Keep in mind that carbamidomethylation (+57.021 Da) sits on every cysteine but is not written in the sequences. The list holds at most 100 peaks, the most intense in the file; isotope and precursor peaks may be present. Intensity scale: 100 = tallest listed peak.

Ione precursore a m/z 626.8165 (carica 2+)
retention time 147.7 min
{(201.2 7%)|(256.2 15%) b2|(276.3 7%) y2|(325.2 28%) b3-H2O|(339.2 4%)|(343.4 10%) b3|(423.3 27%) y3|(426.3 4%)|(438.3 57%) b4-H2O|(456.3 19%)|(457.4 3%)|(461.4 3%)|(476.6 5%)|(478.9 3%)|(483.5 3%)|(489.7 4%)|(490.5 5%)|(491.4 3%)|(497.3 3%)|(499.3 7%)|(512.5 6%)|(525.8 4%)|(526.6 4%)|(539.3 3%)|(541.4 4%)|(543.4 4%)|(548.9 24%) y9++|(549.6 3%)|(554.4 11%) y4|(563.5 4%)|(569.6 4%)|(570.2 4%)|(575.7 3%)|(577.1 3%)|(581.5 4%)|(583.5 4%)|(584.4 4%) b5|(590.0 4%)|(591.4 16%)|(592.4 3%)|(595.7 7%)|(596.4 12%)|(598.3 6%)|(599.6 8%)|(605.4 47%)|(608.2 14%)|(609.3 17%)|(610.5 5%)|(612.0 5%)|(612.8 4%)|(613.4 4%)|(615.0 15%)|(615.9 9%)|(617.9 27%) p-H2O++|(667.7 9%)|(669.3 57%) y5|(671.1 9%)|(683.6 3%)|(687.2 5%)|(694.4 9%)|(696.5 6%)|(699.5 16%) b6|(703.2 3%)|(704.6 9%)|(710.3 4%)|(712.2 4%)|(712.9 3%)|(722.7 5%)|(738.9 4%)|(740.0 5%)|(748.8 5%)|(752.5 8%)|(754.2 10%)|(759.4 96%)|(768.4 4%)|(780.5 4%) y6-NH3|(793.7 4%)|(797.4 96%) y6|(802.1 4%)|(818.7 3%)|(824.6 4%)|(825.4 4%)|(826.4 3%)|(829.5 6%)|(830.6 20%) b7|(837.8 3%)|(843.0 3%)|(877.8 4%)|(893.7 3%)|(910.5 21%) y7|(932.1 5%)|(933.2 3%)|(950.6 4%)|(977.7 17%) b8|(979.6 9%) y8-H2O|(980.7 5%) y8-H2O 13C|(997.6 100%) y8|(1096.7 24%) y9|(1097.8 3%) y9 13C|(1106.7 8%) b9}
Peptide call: (carb)-LVSLQDMFEK (prob. 90%)
Mods: carbamylation on the N-terminus
Molecular formula: C55H89N13O18S
Intensity explained: 51%
Species: Bacillus subtilis
Neutral mass: 1251.618 Da
Order not fixed by the main ion series: none

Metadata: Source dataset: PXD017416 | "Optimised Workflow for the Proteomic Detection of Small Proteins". Source organism: Bacillus subtilis subsp. subtilis str. 168. Experimental condition: strain: 168 trp+; material: cells; extract: Lys-C digest; method: LTQ Orbitrap Elite, CID. Frag. method: CID. The fragment scans are low resolution (about ±0.5 m/z).